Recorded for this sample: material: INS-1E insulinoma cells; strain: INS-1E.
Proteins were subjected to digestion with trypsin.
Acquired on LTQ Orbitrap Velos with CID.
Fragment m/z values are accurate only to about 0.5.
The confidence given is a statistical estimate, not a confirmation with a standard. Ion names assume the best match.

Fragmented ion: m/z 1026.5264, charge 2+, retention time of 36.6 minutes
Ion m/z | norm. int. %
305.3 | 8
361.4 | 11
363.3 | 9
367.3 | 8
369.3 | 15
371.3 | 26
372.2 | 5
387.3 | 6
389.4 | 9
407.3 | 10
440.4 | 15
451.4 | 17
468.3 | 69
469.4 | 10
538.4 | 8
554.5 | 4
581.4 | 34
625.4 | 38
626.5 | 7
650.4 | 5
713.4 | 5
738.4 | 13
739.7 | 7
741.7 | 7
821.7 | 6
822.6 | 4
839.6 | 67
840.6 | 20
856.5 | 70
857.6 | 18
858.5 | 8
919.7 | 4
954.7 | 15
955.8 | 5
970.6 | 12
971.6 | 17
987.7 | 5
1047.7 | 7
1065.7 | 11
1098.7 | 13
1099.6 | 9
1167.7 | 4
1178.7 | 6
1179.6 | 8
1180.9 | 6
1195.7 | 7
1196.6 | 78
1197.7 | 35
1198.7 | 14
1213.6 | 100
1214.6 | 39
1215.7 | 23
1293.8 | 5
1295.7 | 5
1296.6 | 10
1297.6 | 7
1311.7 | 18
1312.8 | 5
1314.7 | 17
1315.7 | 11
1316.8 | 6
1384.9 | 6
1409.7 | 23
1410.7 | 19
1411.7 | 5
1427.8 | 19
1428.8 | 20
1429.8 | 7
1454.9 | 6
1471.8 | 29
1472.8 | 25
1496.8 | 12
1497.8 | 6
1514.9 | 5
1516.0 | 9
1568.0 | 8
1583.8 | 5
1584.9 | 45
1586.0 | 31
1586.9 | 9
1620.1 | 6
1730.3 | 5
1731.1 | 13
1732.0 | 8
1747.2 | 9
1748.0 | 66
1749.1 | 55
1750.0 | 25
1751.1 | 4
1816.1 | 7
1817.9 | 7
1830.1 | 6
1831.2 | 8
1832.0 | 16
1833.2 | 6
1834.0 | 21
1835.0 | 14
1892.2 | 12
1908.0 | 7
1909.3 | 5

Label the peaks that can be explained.
451.4 → y1+ +K[+304.2054]
538.4 → y2+ +S
625.4 → y3+ +S
738.4 → y4+ +I
839.6 → y5+ +T
954.7 → y6+ +D
1196.6 → y8+ +NQ
1311.7 → y9+ +D
1471.8 → y10+ +C[+57.0215]
1584.9 → y11+ +I
468.3 → b1+ +[+304.2054]-Y
581.4 → b2+ +I
856.5 → b4+ +C[+57.0215]D
970.6 → b5+ +N
1098.7 → b6+ +Q
1213.6 → b7+ +D
1314.7 → b8+ +T
1427.8 → b9+ +I
1514.9 → b10+ +S
1065.7 → y7-NH3+
1178.7 → y8-H2O+
1179.6 → y8-NH3+
1293.8 → y9-H2O+
1454.9 → y10-NH3+
1195.7 → b7-H2O+
1296.6 → b8-H2O+
1409.7 → b9-H2O+
1496.8 → b10-H2O+
1583.8 → b11-H2O+
440.4 → a1+
713.4 → a3+
469.4 → b1+ isotope
626.5 → y3+ isotope
840.6 → y5+ isotope
857.6 → b4+ isotope
955.8 → y6+ isotope
1099.6 → b6+ isotope
1197.7 → y8+ isotope
1214.6 → b7+ isotope
1312.8 → y9+ isotope
1315.7 → b8+ isotope
1428.8 → b9+ isotope
1472.8 → y10+ isotope
1586.0 → y11+ isotope

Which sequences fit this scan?
  [+304.2054]-YIC[+57.0215]DNQDTISSK[+304.2054] (confidence 99%)

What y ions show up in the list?
y1, y2, y3, y4, y5, y6, y8, y9, y10 and y11.